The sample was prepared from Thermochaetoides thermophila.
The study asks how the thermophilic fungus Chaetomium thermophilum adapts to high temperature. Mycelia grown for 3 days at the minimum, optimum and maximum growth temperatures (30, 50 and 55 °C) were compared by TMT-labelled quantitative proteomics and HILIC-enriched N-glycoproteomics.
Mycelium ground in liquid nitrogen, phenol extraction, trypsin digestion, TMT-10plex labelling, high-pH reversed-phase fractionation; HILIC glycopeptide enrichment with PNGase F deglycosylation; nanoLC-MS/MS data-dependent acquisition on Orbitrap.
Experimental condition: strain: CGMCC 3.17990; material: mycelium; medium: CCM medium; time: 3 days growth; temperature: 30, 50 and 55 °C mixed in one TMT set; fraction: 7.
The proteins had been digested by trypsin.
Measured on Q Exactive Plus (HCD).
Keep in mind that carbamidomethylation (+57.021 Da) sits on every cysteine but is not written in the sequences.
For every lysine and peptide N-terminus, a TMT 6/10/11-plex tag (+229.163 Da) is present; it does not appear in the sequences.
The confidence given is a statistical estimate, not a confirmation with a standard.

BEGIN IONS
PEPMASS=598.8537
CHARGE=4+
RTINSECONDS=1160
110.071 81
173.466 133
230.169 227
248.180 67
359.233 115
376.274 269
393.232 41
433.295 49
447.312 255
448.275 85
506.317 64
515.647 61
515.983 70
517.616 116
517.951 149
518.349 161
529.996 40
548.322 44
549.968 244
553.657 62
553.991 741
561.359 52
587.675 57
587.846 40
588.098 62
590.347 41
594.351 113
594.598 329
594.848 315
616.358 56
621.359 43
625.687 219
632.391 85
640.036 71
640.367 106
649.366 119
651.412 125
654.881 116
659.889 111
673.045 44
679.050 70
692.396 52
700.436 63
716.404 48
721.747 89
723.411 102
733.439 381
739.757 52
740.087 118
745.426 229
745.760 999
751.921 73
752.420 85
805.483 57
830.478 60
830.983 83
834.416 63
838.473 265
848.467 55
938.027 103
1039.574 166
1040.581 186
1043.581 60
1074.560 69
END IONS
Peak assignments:
376.274 y1 +K
447.312 y2 +A
518.349 y3 +A
632.391 y4 +N
733.439 y5 +T
848.467 y6 +D
1074.560 y8 +PE
838.473 y11++ +PFK
448.275 b2 +AF
561.359 b3 +I
359.233 b4++ +R
515.647 b9+++
830.478 b10++ +D
553.991 b10+++
587.675 b11+++ +T
938.027 b12++ +N
625.687 b12+++
649.366 b13+++ +A
673.045 b14+++ +A
700.436 b4-NH3
651.412 b7-NH3++
594.351 precursor-H2O++++
594.598 precursor-NH3++++
230.169 cleaved tag
515.983 b9+++ 13C
594.848 precursor-NH3++++ 13C
830.983 b10++ 13C
Leading candidate: AFIRPFKPEDTNAAK (secure)
Formula: C102[13C]12H181N24[15N]3O28; Calculated monoisotopic mass: 2391.3883 Da; Matched intensity: 52%; Cleavages seen: 10 of 14; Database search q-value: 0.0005; From protein: N-acetyltransferase domain-containing protein (CTHT_0046660, G0S9P8); Position in protein: 2-16; Organism: Chaetomium thermophilum; Measured neutral mass: 2391.386 Da